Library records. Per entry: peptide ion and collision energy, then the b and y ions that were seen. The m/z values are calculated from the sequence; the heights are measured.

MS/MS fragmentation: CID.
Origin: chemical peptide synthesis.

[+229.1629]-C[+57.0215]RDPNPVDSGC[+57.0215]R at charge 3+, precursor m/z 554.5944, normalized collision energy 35
175.119:0.03 y1
273.655:0.05 b2 2+
331.168:0.57 b3 2+
390.201:0.02 b1
392.171:0.03 y3
395.679:0.07 y7 2+
436.716:0.12 b5 2+
479.203:0.50 y4
485.242:0.05 b6 2+
501.227:0.22 y9 2+
534.777:0.14 b7 2+
546.302:0.08 b2
592.290:1.00 b8 2+
594.230:0.14 y5
635.806:0.04 b9 2+
636.791:0.02 y11 2+
661.329:0.06 b3
664.317:0.06 b10 2+
693.298:0.03 y6
744.332:0.11 b11 2+
758.382:0.01 b4
790.351:0.14 y7
872.425:0.03 b5
1001.447:0.18 y9

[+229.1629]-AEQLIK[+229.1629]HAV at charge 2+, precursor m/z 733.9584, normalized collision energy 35
301.207:0.06 b1
326.182:0.04 y3
430.250:0.14 b2
558.308:0.18 b3
571.371:0.29 b6 2+
583.858:0.03 y8 2+
639.900:1.00 b7 2+
671.393:0.19 b4
675.419:0.87 b8 2+
683.440:0.31 y4
784.477:0.16 b5
796.524:0.11 y5
909.608:0.08 y6
1037.667:0.11 y7
1141.734:0.09 b6
1166.709:0.07 y8

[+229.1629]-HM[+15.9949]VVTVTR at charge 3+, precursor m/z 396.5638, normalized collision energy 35
175.119:0.04 y1
184.118:0.02 b1 2+
238.645:0.03 y4 2+
257.636:0.51 b2 2+
276.167:0.05 y2
288.179:0.04 y5 2+
307.170:0.93 b3 2+
337.713:0.01 y6 2+
356.704:0.48 b4 2+
367.229:0.28 b1
375.235:1.00 y3
407.228:0.02 b5 2+
411.231:0.06 y7 2+
456.762:0.01 b6 2+
476.283:0.95 y4
507.286:0.02 b7 2+
514.265:0.10 b2
575.351:0.48 y5
613.333:0.10 b3
674.420:0.08 y6
712.401:0.01 b4

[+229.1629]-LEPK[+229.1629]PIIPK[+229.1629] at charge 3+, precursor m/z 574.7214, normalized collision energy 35
343.254:0.08 b1
376.276:0.05 y1
463.807:0.28 b4 2+
472.297:0.36 b2
473.328:0.67 y2
512.334:0.02 b5 2+
586.413:0.08 y3
625.418:1.00 b7 2+
690.455:0.10 y8 2+
699.497:0.02 y4
796.549:0.20 y5
926.608:0.02 b4
1249.828:0.03 b7
1250.860:0.03 y7

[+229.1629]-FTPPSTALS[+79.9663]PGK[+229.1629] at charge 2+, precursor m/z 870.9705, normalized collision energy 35
376.276:0.17 y1
377.239:0.18 b1
433.297:0.04 y2
478.286:0.43 b2
530.350:1.00 y3
535.278:0.01 y8 2+
575.339:0.01 b3
583.805:0.29 y9 2+
632.331:0.05 y10 2+
682.855:0.04 y11 2+
697.348:0.05 y4
759.424:0.04 b5
810.432:0.02 y5
860.472:0.03 b6
881.469:0.02 y6
931.509:0.08 b7
982.517:0.02 y7
1044.593:0.09 b8
1069.549:0.06 y8
1166.602:0.19 y9
1211.591:0.02 b9
1263.655:0.18 y10
1364.702:0.04 y11
1365.665:0.05 b11

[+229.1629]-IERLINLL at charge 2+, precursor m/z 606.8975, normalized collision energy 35
245.186:0.05 y2
343.254:0.08 b1
359.229:0.02 y3
371.253:0.07 y6 2+
427.787:0.10 b5 2+
435.774:0.03 y7 2+
472.297:0.17 b2
484.808:1.00 b6 2+
541.350:0.79 b7 2+
628.398:0.06 b3
741.482:0.22 b4
854.566:0.10 b5
870.541:0.23 y7
968.609:0.18 b6
1081.693:0.03 b7

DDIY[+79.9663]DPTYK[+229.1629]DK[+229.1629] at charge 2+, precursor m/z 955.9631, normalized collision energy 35
376.276:0.19 y1
491.303:0.04 y2
605.366:1.00 y6 2+
662.879:0.04 y7 2+
702.202:0.02 b5
784.394:0.06 y8 2+
799.255:0.01 b6
840.936:0.38 y9 2+
848.561:0.06 y3
898.450:0.50 y10 2+
900.302:0.03 b7
1011.624:0.04 y4
1063.366:0.01 b8
1112.672:0.01 y5
1209.724:0.06 y6
1420.624:0.03 b9
1535.650:0.10 b10
1567.781:0.02 y8

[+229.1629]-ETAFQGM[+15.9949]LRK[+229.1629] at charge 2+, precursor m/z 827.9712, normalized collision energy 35
359.213:0.43 b1
376.276:0.69 y1
460.260:0.24 b2
531.298:0.34 b3
532.377:0.19 y2
562.826:0.01 y7 2+
598.345:0.04 y8 2+
640.337:0.21 b9 2+
645.461:0.15 y3
648.868:0.56 y9 2+
678.366:0.32 b4
792.496:0.06 y4
806.425:1.00 b5
849.518:0.24 y5
863.446:0.09 b6
977.576:0.16 y6
1010.481:0.15 b7
1123.566:0.07 b8
1124.645:0.32 y7
1195.682:0.21 y8
1279.667:0.28 b9
1296.730:0.32 y9